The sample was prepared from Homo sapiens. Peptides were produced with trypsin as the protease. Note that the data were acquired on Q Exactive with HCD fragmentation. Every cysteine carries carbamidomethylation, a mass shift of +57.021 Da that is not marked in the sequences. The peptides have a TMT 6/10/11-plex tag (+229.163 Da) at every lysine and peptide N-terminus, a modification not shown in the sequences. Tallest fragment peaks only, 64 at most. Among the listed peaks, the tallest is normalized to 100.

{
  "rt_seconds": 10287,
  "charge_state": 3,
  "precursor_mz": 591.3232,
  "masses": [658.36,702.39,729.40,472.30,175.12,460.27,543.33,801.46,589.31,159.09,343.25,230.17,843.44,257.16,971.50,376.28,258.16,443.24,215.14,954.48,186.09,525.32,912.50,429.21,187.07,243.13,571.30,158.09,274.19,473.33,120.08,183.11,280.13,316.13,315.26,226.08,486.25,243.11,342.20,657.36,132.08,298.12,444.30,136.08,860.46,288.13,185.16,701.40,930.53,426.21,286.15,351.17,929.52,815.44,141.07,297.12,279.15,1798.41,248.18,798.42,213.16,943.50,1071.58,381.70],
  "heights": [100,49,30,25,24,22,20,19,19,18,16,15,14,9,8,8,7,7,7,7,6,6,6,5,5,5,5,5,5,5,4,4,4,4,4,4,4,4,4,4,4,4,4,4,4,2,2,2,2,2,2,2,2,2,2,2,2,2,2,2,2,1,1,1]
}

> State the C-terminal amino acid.
The residue is arginine (R).

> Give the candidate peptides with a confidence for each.
LEADANQVLEWVR
Confidence: 99%

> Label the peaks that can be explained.
158.09 y_1-NH3+, 159.09 immonium W, 175.12 y_1+, 185.16 int(VL-CO), 186.09 int(AN), 187.07 int(AD), 213.16 int(VL), 215.14 int(LE-CO), 230.17 tag ion, 243.11 int(NQ), 243.13 int(LE), 257.16 y_2-NH3+, 274.19 y_2+, 286.15 y_4-H2O++, 288.13 int(EW-CO), 298.12 int(EW-H2O), 315.26 a_1+, 316.13 int(EW), 342.20 int(VLE), 343.25 b_1+, 429.21 int(LEW), 443.24 y_3-NH3+, 444.30 a_2+, 460.27 y_3+, 472.30 b_2+, 525.32 b_3-H2O+, 543.33 b_3+, 571.30 y_4-H2O+, 589.31 y_4+, 658.36 b_4+, 701.40 a_5+, 702.39 y_5+, 729.40 b_5+, 801.46 y_6+, 815.44 a_6+, 843.44 b_6+, 912.50 y_7-NH3+, 929.52 y_7+, 930.53 y_7+ 13C, 943.50 a_7+, 954.48 b_7-NH3+, 971.50 b_7+

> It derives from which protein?
Carbohydrate sulfotransferase 14 (CHST14, Q8NCH0), residues 302 to 314.

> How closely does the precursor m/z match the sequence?
Expected m/z 591.3229; deviation +0.6 ppm.

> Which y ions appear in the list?
y1, y2, y3, y4, y5, y6 and y7.